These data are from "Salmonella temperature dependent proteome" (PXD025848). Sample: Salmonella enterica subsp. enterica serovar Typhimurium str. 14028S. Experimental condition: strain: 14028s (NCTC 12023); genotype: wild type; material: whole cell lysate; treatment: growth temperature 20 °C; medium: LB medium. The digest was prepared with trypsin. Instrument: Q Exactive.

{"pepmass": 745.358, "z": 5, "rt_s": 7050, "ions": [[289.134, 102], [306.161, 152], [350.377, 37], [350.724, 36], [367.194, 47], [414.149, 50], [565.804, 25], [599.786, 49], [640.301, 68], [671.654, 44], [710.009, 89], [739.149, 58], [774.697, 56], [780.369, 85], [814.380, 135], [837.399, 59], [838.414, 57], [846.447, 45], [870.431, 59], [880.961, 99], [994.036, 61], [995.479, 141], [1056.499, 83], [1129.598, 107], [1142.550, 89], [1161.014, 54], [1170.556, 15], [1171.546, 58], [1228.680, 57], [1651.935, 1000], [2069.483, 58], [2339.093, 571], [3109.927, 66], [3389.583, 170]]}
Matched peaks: y3 367.194 | y7 837.399 | y9 995.479 | y10 1142.550 | y11++ 640.301 | y15++ 870.431 | y21 2339.093 | y21+++ 780.369 | y31 3389.583 | b10 1170.556 | a2 306.161
Peptide call: WFNADKGFGFITPDDGSKDVFVHFSAIQNDGYK
Probability: 90%
Could also be: none close
Formula: C173H240N42O51
Calculated mass: 3721.7478 Da
Bond coverage: 9 of 32
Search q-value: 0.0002
Precursor neutral mass: 3721.754 Da
Residues whose order the peaks leave open: W1-F2, N3-F10, I11-T12, P13-K18, D19-V22, S25-A26, I27-D30, G31-K33